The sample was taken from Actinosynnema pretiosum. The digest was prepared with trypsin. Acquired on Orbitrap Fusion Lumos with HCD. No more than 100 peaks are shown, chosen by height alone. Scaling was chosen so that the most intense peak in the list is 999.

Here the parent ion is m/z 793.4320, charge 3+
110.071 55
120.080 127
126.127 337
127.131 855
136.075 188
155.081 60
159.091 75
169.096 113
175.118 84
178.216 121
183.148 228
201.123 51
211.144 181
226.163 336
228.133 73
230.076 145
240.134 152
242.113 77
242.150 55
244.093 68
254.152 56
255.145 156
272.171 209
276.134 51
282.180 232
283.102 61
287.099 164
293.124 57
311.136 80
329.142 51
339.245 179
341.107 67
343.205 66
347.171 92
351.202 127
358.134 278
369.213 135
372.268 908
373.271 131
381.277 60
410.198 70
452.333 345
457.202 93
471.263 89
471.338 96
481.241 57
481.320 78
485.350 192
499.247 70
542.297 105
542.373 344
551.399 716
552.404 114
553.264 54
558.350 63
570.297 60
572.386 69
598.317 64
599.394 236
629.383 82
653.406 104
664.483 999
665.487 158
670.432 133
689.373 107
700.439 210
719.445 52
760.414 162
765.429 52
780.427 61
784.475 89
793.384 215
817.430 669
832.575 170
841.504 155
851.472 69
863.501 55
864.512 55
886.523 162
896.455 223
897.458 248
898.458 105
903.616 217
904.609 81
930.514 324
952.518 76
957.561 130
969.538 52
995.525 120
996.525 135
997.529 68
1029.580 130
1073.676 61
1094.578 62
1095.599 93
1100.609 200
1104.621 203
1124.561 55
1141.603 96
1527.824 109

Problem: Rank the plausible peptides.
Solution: NDGAVLPLAPGSSVAVIGAFAQAPR (99%)

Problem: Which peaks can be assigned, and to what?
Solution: 120.080 immonium F, 175.118 y1, 228.133 int(GAV), 230.076 b2, 242.113 int(PGS), 242.150 int(IGA), 244.093 int(DGA), 255.145 y2-NH3, 272.171 y2, 276.134 int(GAF), 282.180 int(PLA), 287.099 b3, 329.142 int(PGSS), 341.107 b4-NH3, 343.205 y3, 347.171 int(FAQ), 358.134 b4, 457.202 b5, 471.263 y4, 499.247 int(PGSSVA), 542.297 y5, 553.264 b6-NH3, 570.297 b6, 689.373 y6, 760.414 y7, 780.427 b8, 817.430 y8, 851.472 b9, 930.514 y9, 1029.580 y10, 1100.609 y11, 1527.824 y16

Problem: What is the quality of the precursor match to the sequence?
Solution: Since the calculated m/z is 793.4324, the error works out to -0.5 ppm.

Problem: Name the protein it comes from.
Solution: Exo-alpha-(1->6)-L-arabinopyranosidase (KCV87_31045, A0AA45L5H1), residues 316 to 340.

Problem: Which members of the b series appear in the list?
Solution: b2, b3, b4, b5, b6, b8 and b9.